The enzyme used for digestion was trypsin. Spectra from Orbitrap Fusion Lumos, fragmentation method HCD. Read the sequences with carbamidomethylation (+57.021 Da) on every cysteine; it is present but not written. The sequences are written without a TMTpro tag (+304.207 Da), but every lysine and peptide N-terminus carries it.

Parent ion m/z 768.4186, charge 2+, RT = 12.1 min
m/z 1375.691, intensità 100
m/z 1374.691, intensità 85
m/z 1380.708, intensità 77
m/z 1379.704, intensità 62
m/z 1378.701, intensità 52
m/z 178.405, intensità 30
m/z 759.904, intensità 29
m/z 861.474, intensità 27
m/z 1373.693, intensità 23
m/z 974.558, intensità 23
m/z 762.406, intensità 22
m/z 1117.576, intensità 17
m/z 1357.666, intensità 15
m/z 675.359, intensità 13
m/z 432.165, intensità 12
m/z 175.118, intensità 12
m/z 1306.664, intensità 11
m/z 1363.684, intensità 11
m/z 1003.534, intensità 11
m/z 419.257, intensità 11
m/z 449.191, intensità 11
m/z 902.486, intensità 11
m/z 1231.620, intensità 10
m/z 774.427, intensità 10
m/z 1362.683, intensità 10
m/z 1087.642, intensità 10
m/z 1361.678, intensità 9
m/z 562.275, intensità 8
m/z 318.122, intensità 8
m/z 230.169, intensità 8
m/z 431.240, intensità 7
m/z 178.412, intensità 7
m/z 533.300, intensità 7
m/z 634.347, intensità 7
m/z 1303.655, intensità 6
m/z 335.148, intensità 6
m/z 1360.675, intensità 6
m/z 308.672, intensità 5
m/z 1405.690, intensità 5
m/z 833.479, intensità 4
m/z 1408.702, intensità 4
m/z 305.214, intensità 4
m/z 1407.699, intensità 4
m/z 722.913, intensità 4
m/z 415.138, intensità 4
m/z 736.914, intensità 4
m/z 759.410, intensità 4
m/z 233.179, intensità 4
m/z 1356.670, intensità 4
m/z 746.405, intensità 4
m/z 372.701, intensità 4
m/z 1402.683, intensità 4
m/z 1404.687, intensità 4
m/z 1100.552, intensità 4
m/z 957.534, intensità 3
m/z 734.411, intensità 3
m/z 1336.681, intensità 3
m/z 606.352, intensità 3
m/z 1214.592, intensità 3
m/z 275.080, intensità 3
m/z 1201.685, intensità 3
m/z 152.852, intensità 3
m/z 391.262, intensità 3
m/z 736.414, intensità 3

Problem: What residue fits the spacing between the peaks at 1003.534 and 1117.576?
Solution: Measured gap 114.042 versus residue mass 114.043: a match to asparagine (N).

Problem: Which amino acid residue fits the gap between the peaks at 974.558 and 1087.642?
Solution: The match is leucine or isoleucine (L/I): gap 113.084, residue mass 113.084.

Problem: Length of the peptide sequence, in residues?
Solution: Length: 10 residues.

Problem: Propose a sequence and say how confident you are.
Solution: NNTQVLINCR (99%)

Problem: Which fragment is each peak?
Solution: 175.118 = y1; 305.214 = intact tag; 318.122 = y2-17; 335.148 = y2; 391.262 = a1; 419.257 = b1; 432.165 = y3-17; 449.191 = y3; 533.300 = b2; 562.275 = y4; 606.352 = a3; 634.347 = b3; 675.359 = y5; 734.411 = a4; 759.410 = precursor-18^2+; 759.904 = precursor-17^2+; 762.406 = b4; 774.427 = y6; 833.479 = a5; 861.474 = b5; 902.486 = y7; 957.534 = b6-17; 974.558 = b6; 1003.534 = y8; 1087.642 = b7; 1100.552 = y9-17; 1117.576 = y9; 1201.685 = b8

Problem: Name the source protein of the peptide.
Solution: Small nuclear ribonucleoprotein Sm D2 (SNRPD2, P62316), residues 38 to 47.

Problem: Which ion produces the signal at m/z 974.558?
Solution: Peak m/z 974.558 -> b6: the first 6 residues (NNTQVL), charge 1+.